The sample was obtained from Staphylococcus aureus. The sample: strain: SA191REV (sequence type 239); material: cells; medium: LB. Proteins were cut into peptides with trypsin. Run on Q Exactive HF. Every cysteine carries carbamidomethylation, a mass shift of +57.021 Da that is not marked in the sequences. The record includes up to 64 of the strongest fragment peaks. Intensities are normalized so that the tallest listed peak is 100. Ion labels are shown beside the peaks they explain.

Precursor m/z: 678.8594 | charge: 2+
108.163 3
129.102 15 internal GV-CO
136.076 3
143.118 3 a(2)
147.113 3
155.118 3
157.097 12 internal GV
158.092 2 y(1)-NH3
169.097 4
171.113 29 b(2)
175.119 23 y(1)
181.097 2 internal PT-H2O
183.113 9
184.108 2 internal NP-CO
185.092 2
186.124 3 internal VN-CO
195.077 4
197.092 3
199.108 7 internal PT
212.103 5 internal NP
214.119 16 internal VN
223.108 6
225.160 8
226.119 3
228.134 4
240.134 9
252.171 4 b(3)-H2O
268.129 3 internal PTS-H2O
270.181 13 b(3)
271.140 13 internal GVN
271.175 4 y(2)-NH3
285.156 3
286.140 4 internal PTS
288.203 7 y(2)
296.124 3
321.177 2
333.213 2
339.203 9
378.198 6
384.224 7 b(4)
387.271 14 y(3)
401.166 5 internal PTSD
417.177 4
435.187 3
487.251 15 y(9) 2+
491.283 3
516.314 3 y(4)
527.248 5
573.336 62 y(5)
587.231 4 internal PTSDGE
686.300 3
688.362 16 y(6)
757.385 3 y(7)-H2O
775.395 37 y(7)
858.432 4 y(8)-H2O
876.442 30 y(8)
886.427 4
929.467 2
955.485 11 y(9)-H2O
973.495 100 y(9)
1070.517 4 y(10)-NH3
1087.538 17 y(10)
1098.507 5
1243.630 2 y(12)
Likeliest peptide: LGVNPTSDGEVIR
Assignment confidence: 99%
Modifications: none
Molecular formula: C57H97N17O21
Monoisotopic mass: 1355.7045 Da
Cleavages seen: 12 of 12
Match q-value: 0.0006
Measured neutral mass: 1355.704 Da